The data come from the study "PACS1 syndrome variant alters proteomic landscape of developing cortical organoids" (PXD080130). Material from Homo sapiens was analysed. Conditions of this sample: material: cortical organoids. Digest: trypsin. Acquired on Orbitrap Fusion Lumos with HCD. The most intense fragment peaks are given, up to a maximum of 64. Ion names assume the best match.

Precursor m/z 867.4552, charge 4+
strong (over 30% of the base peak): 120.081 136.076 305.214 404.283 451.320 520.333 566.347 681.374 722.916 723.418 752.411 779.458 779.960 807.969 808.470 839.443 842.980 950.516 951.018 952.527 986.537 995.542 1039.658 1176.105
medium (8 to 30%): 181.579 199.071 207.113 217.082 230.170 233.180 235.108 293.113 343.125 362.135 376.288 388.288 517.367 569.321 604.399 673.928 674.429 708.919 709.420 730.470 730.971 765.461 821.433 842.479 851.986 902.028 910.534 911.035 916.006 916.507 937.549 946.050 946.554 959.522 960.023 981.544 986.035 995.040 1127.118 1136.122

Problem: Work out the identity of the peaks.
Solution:
y1: 451.32
y2: 566.35
y3: 681.37
y4: 752.41
y5: 839.44
y6: 952.53
b1: 404.28
b2: 517.37
b3: 604.40
b7²⁺: 569.32
b10²⁺: 722.92
b11²⁺: 779.46
b12²⁺: 807.97
b14²⁺: 916.01
b15²⁺: 959.52
b16²⁺: 995.04
y5-H2O: 821.43
b7-H3PO4: 1039.66
b7-H3PO4²⁺: 520.33
b10-H3PO4²⁺: 673.93
b11-H3PO4²⁺: 730.47
b13-H2O²⁺: 842.48
b15-H3PO4²⁺: 910.53
b15-H2O²⁺: 950.52
b16-H3PO4²⁺: 946.05
b16-H2O²⁺: 986.04
b16-NH3²⁺: 986.54
b19-NH3²⁺: 1176.11
a1: 376.29
int SE-H2O: 199.07
int AY-CO: 207.11
int SE: 217.08
int AY: 235.11
int YE: 293.11
immonium F: 120.08
immonium Y: 136.08
cleaved tag: 305.21
b10-H3PO4²⁺ M+1: 674.43
b10²⁺ M+1: 723.42
b11-H3PO4²⁺ M+1: 730.97
b11²⁺ M+1: 779.96
b12²⁺ M+1: 808.47
b13-H2O²⁺ M+1: 842.98
b15-H3PO4²⁺ M+1: 911.04
b14²⁺ M+1: 916.51
b16-H3PO4²⁺ M+1: 946.55
b15-H2O²⁺ M+1: 951.02
b15²⁺ M+1: 960.02
b16²⁺ M+1: 995.54

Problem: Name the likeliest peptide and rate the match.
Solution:
1) (tmtpro)-VLSPLRS(ph)PPLIGSESAYESFLSADDK(tmtpro) - 85%
2) (tmtpro)-VLS(ph)PLRSPPLIGSESAYESFLSADDK(tmtpro) - 15%
Positional isomers that this scan does not fully resolve.

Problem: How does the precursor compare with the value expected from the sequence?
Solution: A theoretical m/z of 867.4555 puts the error at -0.4 ppm.

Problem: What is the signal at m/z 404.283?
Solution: m/z 404.283 corresponds to b1, i.e. the first residue (V), charge 1+.

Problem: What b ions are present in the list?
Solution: b1, b2, b3, b7, b10, b11, b12, b14, b15 and b16.

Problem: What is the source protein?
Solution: Microtubule-associated protein 1B (MAP1B, P46821), residues 1394 to 1419.